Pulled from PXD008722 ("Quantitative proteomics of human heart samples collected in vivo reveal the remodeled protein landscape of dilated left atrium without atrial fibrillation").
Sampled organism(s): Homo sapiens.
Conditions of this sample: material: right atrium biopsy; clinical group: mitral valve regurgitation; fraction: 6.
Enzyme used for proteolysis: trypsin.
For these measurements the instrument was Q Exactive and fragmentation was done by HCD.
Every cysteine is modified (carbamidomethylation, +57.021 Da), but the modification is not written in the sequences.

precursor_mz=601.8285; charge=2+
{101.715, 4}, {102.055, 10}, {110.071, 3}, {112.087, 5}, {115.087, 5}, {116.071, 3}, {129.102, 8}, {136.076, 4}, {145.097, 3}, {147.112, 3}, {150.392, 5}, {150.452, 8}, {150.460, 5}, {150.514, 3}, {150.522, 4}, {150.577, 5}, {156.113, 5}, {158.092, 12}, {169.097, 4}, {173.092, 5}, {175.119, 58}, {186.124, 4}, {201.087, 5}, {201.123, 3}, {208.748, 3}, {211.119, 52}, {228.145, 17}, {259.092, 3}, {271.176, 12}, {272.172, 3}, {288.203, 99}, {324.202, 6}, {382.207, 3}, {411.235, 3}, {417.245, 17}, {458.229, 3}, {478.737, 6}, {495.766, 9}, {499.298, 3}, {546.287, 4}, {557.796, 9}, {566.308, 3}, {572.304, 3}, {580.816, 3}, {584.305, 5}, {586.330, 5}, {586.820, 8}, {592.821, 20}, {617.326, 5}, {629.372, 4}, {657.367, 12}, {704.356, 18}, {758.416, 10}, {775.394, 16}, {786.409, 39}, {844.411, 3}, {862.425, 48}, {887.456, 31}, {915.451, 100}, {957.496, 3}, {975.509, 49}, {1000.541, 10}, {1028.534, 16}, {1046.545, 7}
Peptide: ARISASAEELR (confidence 0.99)
PTMs: none
Theoretical neutral mass: 1201.6415 Da
Share of listed intensity explained: 85%
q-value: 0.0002
From protein: Apolipoprotein A-IV (APOA4, P06727)
Species: Homo sapiens
Stretches of unproven order: none
Peaks accounted for:
b9: 915.451
y2: 288.203
y1: 175.119
b2-NH3: 211.119
y9: 975.509
y8: 862.425
b8: 786.409
a9: 887.456
precursor-H2O++: 592.821
y6: 704.356
b2: 228.145
y3: 417.245
y7: 775.394
b10: 1028.534
y1-NH3: 158.092
b7: 657.367
y2-NH3: 271.176
a8: 758.416
a10: 1000.541
immonium E: 102.055
y10-NH3++: 557.796
b3-NH3: 324.202
immonium R-NH3: 112.087
AE-CO internal: 173.092
y5: 617.326
b6: 586.330
AE internal: 201.087
a7: 629.372
y4: 546.287
y9-H2O: 957.496
y10++: 566.308
y8-H2O: 844.411
IS internal: 201.123
b5: 499.298
b9++: 458.229
b4-NH3: 411.235
EE internal: 259.092